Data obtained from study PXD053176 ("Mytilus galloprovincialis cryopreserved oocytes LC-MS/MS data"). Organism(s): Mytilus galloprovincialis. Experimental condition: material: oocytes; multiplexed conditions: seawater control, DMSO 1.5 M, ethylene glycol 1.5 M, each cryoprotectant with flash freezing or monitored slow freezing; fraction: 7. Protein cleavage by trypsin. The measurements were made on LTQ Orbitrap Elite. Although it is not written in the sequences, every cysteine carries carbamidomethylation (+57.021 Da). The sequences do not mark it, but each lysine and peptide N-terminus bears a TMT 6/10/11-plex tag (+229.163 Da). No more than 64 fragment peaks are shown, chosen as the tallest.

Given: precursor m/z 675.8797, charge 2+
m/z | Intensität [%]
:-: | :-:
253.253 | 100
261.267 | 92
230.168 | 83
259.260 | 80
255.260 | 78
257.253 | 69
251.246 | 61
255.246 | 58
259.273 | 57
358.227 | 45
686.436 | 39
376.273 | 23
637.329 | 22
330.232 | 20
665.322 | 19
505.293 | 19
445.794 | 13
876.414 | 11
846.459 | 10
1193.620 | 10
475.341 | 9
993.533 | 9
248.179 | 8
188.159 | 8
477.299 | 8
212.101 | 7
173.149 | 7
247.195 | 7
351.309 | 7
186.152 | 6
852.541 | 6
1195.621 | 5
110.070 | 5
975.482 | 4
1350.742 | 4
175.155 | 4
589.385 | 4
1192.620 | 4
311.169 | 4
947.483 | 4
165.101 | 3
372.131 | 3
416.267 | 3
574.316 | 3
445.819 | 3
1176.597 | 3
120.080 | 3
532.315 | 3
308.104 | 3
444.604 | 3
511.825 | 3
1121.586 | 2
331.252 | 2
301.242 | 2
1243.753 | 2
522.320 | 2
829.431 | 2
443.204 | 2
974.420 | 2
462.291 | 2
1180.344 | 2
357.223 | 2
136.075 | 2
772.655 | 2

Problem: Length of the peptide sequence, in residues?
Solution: Residues: 7.

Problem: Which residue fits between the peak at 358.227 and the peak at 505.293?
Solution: A gap of 147.066 fits phenylalanine (F), residue mass 147.068.

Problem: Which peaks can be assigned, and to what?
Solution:
* 376.273 = y1 +K
* 475.341 = y2 +V
* 589.385 = y3 +N
* 686.436 = y4 +P
* 846.459 = y5 +C
* 993.533 = y6 +F
* 358.227 = b1 +Q
* 505.293 = b2 +F
* 665.322 = b3 +C
* 876.414 = b5 +PN
* 975.482 = b6 +V
* 829.431 = y5-NH3
* 330.232 = a1
* 477.299 = a2
* 637.329 = a3
* 947.483 = a6
* 1350.742 = parent
* 311.169 = internal PNV
* 372.131 = internal CPN
* 120.080 = Imm-F
* 230.168 = whole tag

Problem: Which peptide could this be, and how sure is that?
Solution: QFCPNVK
Confidence: 99%
Other candidates: none